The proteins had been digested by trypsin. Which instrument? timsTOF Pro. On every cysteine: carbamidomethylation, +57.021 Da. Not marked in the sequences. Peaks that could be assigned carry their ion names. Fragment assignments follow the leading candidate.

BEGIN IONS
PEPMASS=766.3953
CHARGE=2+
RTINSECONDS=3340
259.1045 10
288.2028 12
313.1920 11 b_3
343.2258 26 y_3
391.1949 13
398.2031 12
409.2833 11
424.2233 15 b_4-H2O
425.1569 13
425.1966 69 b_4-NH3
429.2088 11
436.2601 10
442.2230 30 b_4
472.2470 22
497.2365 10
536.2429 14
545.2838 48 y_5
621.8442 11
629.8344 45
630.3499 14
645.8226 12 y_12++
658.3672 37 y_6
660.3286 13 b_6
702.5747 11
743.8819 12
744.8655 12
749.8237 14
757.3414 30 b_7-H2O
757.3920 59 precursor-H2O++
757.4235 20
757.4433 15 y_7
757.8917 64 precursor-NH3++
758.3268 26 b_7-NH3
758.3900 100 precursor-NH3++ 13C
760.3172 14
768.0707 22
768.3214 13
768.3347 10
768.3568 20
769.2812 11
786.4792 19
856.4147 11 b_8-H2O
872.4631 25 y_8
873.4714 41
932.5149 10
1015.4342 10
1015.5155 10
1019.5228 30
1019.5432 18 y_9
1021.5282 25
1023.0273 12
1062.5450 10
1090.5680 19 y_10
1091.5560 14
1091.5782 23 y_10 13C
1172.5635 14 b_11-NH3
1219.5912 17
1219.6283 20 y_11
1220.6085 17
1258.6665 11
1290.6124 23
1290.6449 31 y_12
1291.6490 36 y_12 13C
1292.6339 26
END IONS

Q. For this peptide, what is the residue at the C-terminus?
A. K, lysine.

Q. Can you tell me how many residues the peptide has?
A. Residues: 14.

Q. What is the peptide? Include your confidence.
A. QIAEAFDVLSDPVK, probability 99%